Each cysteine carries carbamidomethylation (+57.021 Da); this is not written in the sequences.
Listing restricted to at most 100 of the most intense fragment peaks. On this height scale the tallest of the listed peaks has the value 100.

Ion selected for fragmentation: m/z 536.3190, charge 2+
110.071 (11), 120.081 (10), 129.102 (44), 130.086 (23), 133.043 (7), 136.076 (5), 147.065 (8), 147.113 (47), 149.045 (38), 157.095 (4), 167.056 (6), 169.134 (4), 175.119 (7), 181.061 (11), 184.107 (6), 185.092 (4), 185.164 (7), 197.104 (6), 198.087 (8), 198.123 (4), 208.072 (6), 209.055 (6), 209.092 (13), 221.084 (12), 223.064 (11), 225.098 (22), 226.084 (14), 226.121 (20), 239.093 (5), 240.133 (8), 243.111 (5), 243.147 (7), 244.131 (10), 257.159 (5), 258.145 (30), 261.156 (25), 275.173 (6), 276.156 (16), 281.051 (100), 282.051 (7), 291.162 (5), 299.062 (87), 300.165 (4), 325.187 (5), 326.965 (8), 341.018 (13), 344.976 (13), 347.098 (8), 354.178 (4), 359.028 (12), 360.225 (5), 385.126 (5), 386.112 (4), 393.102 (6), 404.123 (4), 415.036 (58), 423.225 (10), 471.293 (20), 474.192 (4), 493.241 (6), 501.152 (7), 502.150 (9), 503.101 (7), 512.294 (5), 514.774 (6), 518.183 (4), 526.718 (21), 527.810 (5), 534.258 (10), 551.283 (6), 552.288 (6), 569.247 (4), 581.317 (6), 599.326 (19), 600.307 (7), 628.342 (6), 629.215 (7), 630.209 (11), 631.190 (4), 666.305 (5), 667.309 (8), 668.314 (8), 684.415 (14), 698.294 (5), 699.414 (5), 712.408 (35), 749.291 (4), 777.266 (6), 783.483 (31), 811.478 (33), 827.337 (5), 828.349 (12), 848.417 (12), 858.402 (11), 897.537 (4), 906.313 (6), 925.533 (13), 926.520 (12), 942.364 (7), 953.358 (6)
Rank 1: RQVQSLVNK
Confidence: almost certain
PTMs: none; Monoisotopic mass: 1070.6196 Da; Backbone bonds with an ion: 5 of 8; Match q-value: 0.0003; Residues whose order the peaks leave open: R1-Q4
Explained peaks: 147.11 = y1 +K; 261.16 = y2 +N; 360.23 = y3 +V; 512.29 = b4; 599.33 = b5 +S; 300.17 = b5++; 712.41 = b6 +L; 811.48 = b7 +V; 925.53 = b8 +N; 129.10 = y1-H2O; 130.09 = y1-NH3; 243.15 = y2-H2O; 244.13 = y2-NH3; 581.32 = b5-H2O; 291.16 = b5-H2O++; 684.42 = a6; 783.48 = a7; 527.81 = parent-NH3++
Probably co-isolated: SHCIAEVEK (2+), giving 225.10 = b2; 276.16 = y2; 385.13 = b3; 569.25 = b5; 698.29 = b6; 848.42 = y7

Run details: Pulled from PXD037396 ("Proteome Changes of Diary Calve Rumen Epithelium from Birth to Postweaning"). The biological source of the sample is Bos taurus. Conditions of this sample: strain: Holstein; material: rumen epithelium. The proteins had been digested by trypsin. Mass spectrometer: Q Exactive HF. Fragmentation method: HCD.